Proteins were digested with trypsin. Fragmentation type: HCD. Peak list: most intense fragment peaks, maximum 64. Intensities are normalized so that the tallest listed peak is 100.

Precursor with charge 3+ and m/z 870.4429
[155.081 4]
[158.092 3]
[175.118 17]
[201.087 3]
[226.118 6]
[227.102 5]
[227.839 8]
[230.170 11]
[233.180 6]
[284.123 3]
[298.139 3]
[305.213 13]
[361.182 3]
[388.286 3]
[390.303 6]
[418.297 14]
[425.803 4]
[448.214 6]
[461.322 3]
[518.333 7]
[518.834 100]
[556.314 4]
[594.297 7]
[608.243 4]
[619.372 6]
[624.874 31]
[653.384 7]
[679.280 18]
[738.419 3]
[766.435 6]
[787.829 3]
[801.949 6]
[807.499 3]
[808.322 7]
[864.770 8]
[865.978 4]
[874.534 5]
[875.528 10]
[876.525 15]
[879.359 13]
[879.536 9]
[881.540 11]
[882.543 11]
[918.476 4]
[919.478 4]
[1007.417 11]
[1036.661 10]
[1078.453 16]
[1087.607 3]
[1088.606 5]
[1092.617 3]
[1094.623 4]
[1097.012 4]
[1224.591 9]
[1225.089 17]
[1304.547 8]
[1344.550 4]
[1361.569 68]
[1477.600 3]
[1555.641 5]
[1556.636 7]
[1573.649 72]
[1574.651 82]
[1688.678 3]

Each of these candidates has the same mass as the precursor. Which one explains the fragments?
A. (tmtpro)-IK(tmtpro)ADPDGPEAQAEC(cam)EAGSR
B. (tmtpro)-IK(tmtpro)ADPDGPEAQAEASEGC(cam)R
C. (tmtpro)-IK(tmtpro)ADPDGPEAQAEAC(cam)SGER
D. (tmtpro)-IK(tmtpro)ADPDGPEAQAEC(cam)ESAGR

C, (tmtpro)-IK(tmtpro)ADPDGPEAQAEAC(cam)SGER. Matches (b and y ions) = 20 for A, 21 for B, 23 for C and 20 for D.

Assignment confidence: near certain, 99%
Fragment ions: 175.118 [y1], 361.182 [y3], 448.214 [y4], 608.243 [y5], 679.280 [y6], 808.322 [y7], 879.359 [y8], 1007.417 [y9], 1078.453 [y10], 1304.547 [y12], 1361.569 [y13], 1573.649 [y15], 1688.678 [y16], 418.297 [b1], 425.803 [b2++], 461.322 [b3++], 1036.661 [b4], 518.834 [b4++], 624.874 [b6++], 653.384 [b7++], 766.435 [b9++], 801.949 [b10++], 865.978 [b11++], 158.092 [y1-NH3], 1344.550 [y13-NH3], 1555.641 [y15-H2O], 1556.636 [y15-NH3], 390.303 [a1], 864.770 [p-NH3+++], 155.081 [internal-GP], 201.087 [internal-EA], 227.102 [internal-PE], 284.123 [internal-ADP], 298.139 [internal-PEA], 619.372 [internal-K(tmtpro)AD], 305.213 [whole tag], 1574.651 [y15 M+1]